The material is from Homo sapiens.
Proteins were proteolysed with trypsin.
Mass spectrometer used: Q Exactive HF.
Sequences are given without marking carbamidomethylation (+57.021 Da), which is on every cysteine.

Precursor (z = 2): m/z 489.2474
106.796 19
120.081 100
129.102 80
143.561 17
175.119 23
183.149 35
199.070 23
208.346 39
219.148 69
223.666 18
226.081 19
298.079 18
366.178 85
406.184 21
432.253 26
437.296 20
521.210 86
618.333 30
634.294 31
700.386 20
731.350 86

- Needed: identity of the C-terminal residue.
  Arginine [R].

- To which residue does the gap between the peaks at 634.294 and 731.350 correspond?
  The spacing of 97.056 matches proline (P), whose residue mass is 97.053.

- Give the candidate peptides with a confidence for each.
  FVPLDACR (99%)

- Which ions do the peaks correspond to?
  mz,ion
120.081,F immonium
731.350,y6+
521.210,y4+
366.178,y6++
219.148,a2+
634.294,y5+
175.119,y1+
406.184,y3+

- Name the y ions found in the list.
  y1, y3, y4, y5 and y6.

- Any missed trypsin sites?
  Missed cleavages: none.